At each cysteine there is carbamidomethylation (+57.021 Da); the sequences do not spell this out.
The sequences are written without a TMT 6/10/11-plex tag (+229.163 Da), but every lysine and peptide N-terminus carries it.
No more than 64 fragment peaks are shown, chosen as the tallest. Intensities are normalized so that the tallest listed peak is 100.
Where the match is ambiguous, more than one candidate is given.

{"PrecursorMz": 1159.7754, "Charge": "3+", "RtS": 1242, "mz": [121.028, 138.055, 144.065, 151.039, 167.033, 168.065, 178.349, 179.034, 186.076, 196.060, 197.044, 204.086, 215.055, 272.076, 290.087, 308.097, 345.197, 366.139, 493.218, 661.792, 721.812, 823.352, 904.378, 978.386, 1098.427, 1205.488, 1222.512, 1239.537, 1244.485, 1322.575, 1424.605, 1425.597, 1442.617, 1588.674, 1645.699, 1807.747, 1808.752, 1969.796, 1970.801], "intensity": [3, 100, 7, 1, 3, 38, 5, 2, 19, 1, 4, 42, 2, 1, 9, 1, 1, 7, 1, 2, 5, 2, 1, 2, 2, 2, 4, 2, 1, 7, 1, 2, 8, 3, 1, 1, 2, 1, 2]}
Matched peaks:
138.055  ox HexNAc fragment
144.065  ox HexNAc fragment
168.065  ox HexNAc-2H2O
186.076  ox HexNAc-H2O
204.086  ox HexNAc
290.087  ox NeuGc-H2O
308.097  ox NeuGc
345.197  b1
366.139  ox HexHexNAc
493.218  y4
721.812  Y1++
823.352  Y2++
904.378  Y3++
1239.537  Y0
1442.617  Y1
1588.674  Y1+Fuc
1645.699  Y2
1807.747  Y3
1808.752  Y3 iso1
1969.796  Y4
1970.801  Y4 iso1
Call: DACGN[+2237.7827]GTCR 90%
Elemental formula: C128[13C]4H218N21[15N]O81S2; Monoisotopic mass: 3476.3162 Da; Explained intensity: 85%; Cleavages seen: 2 of 8; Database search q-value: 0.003; Precursor neutral mass: 3476.304 Da

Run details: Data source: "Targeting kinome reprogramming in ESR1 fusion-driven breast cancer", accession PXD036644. The study covers Homo sapiens and Mus musculus. Experimental condition: material: patient-derived xenograft tumor; clinical group: ER-positive breast cancer; fraction: 04. Proteolytic enzyme: trypsin. Mass spectrometer: LTQ Orbitrap. Fragmentation method: HCD.